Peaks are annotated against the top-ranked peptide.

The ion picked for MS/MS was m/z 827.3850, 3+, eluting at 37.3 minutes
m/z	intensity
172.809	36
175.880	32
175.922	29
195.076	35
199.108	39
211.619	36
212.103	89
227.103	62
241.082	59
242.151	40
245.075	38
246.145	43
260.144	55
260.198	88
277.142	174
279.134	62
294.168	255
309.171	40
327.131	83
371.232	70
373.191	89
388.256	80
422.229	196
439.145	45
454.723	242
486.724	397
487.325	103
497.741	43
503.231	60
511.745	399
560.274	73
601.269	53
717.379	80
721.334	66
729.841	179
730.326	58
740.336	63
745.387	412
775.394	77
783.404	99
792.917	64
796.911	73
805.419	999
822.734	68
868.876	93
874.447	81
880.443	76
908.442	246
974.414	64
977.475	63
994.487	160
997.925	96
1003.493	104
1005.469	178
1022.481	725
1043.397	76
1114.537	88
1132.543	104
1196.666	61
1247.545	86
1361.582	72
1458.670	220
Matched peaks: 260.198 is y2; 388.256 is y3; 487.325 is y4; 874.447 is y7; 1003.493 is y8; 1132.543 is y9; 1458.670 is y12; 729.841 is y12^2; 294.168 is b2; 422.229 is b3; 211.619 is b3^2; 260.144 is b4^2; 745.387 is b6; 373.191 is b6^2; 908.442 is b7; 454.723 is b7^2; 1022.481 is b8; 511.745 is b8^2; 560.274 is b9^2; 371.232 is y3-NH3; 1114.537 is y9-H2O; 721.334 is y12-NH3^2; 277.142 is b2-NH3; 1005.469 is b8-NH3; 503.231 is b8-NH3^2; 730.326 is b12-H2O^2; 717.379 is a6; 880.443 is a7; 994.487 is a8; 199.108 is PE-CO internal; 212.103 is NP internal; 227.103 is PE internal; 242.151 is QL internal; 245.075 is DE internal; 327.131 is PND internal
Top candidate: HRQPPEYNPNDEEEEEVQLK - 99%
Precursor error: +3.2 ppm
Matched intensity: 63%
Backbone bonds with an ion: 13 of 19
Species: Homo sapiens

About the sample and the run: The sample was taken from Homo sapiens. Conditions of this sample: material: cultured colon cancer cells; method: Q Exactive LC-MS/MS. Cleaved with trypsin. Peptides were fragmented with HCD.